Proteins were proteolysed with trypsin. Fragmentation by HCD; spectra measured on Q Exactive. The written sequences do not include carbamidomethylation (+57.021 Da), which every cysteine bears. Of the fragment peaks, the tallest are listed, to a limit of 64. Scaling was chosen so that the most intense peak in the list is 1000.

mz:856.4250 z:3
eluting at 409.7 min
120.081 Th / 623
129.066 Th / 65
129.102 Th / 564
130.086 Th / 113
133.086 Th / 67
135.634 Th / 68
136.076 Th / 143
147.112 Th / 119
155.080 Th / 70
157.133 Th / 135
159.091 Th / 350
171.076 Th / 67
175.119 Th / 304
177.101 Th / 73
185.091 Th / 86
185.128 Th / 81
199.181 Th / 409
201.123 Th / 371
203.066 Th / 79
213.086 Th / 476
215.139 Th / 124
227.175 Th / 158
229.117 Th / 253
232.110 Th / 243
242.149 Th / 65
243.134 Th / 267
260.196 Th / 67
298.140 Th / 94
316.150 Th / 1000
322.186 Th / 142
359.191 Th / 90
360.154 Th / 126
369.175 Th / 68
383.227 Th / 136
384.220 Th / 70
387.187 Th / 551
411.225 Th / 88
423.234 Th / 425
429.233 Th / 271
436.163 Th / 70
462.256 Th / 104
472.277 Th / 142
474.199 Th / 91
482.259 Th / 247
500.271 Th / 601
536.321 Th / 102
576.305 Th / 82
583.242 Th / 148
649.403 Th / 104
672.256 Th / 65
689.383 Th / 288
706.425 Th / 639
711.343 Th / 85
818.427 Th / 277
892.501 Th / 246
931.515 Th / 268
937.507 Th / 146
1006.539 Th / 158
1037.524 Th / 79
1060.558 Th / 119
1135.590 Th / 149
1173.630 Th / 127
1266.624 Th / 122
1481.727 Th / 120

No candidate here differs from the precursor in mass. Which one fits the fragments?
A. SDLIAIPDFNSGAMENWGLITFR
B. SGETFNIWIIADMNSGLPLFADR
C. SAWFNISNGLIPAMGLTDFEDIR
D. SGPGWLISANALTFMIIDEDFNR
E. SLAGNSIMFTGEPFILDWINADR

The answer is A. Matched b and y ion counts: 15 for A, 1 for B, 1 for C, 1 for D and 2 for E.

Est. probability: 99%
Peak labels: 175.119 [y1], 322.186 [y2], 423.234 [y3], 536.321 [y4], 649.403 [y5], 706.425 [y6], 892.501 [y7], 1006.539 [y8], 1135.590 [y9], 1266.624 [y10], 1481.727 [y13], 203.066 [b2], 316.150 [b3], 429.233 [b4], 500.271 [b5], 298.140 [b3-H2O], 411.225 [b4-H2O], 482.259 [b5-H2O], 472.277 [a5], 129.066 [internal GA], 157.133 [internal IA-CO], 185.091 [internal PD-CO], 185.128 [internal IA], 201.123 [internal DL-CO], 213.086 [internal PD], 215.139 [internal IT], 229.117 [internal DL], 360.154 [internal PDF], 474.199 [internal PDFN], 120.081 [immonium F], 159.091 [immonium W]
Probable co-eluting peptide: ILKPNNEQPDEFEQSVAQAILELELNSDLK (4+), giving 147.112 [y1], 227.175 [b2], 260.196 [y2], 462.256 [y4], 689.383 [y6], 818.427 [y7], 937.507 [b8], 1060.558 [y9], 1173.630 [y10]